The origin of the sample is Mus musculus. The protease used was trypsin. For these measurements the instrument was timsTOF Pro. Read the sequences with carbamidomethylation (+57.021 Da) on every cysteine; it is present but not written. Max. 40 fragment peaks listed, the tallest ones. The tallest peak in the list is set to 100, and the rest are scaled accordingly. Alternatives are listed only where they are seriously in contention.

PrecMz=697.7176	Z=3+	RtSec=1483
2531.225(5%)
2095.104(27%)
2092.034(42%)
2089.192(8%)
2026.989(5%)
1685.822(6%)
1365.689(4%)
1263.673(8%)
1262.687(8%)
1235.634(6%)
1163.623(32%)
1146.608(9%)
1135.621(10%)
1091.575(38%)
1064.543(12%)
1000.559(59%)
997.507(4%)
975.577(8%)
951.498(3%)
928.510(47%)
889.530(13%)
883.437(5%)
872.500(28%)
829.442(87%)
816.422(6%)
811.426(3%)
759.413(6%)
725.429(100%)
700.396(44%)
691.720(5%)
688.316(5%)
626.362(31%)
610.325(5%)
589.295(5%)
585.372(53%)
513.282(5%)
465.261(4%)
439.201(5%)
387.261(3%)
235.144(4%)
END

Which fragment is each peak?
585.372 = y5; 700.396 = y6 +D; 829.442 = y7 +E; 928.510 = y8 +V; 1091.575 = y9 +Y; 610.325 = y10++ +Q; 513.282 = b4; 626.362 = b5 +L; 725.429 = b6 +V; 872.500 = b7 +F; 1000.559 = b8 +Q; 1163.623 = b9 +Y; 1262.687 = b10 +V; 811.426 = y7-H2O; 1135.621 = a9; 439.201 = int. FQY

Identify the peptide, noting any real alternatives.
IRQDLVFQYVEDPTIVR, probability 99%

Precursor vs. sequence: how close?
From the calculated m/z, 697.7126, an error of +7.1 ppm follows.

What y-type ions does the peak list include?
y5, y6, y7, y8, y9 and y10.

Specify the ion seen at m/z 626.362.
The ion b5 accounts for m/z 626.362: the first 5 residues (IRQDL), charge 1+.